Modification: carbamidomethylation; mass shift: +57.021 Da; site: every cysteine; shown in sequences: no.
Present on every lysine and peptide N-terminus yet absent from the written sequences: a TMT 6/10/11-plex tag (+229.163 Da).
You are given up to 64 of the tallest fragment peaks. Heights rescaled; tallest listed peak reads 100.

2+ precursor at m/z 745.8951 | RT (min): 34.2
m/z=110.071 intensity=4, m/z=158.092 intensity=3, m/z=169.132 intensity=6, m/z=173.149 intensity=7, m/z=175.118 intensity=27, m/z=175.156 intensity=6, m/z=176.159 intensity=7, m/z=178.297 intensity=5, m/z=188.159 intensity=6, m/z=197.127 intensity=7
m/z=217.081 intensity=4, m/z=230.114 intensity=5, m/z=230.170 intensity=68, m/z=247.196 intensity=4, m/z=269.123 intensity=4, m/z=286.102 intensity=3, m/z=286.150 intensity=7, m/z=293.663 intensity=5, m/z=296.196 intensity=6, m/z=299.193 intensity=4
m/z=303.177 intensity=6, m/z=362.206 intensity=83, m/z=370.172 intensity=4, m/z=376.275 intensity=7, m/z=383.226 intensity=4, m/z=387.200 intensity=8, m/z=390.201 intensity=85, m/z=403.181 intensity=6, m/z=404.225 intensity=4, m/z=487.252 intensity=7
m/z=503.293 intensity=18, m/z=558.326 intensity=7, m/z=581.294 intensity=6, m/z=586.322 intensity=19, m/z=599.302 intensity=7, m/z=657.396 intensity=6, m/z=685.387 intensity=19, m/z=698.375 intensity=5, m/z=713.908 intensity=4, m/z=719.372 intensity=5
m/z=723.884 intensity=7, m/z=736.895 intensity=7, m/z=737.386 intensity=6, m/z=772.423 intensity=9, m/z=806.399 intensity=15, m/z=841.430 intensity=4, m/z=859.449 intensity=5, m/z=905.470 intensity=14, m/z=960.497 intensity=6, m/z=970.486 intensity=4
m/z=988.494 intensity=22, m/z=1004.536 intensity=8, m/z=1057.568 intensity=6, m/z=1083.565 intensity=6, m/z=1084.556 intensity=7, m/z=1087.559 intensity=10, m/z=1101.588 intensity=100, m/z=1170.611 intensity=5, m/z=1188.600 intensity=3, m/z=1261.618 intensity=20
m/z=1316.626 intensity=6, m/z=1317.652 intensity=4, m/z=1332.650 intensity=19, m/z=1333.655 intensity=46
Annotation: 1101.588 -> y10, 390.201 -> b1, 362.206 -> a1, 230.170 -> whole tag, 175.118 -> y1, 988.494 -> b7, 586.322 -> b3, 685.387 -> b4, 503.293 -> y4, 806.399 -> y7, 905.470 -> y8, 1087.559 -> b8, 772.423 -> b5, 1004.536 -> y9, 387.200 -> y3-NH3, 599.302 -> PVVSSE internal, 736.895 -> precursor-H2O(2+), 558.326 -> a3, 487.252 -> b2, 197.127 -> PV internal, 1084.556 -> y10-NH3, 286.150 -> y2-NH3, 169.132 -> PV-CO internal, 960.497 -> a7, 296.196 -> PVV internal, 657.396 -> a4, 303.177 -> y2, 403.181 -> VSSE internal, 737.386 -> precursor-NH3(2+), 859.449 -> b6, 230.114 -> TQ internal, 1170.611 -> b9-H2O, 719.372 -> y6, 404.225 -> y3, 383.226 -> PVVS internal, 970.486 -> b7-H2O, 217.081 -> SE internal, 158.092 -> y1-NH3
Suggested sequence: CPVVSSEVTQR, 99%
Formula: C59[13C]4H108N17[15N]O21S
Monoisotopic mass: 1489.7762 Da
Share of listed intensity explained: 76%
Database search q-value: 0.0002
Residues the ladder does not order: none

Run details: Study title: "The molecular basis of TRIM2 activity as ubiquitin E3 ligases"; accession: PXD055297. Species in the dataset: Homo sapiens and Mus musculus. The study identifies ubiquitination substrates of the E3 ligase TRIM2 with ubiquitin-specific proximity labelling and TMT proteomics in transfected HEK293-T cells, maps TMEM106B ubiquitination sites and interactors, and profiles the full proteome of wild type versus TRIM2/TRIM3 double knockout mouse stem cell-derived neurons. The protease here was trypsin. The experiment used HCD for fragmentation.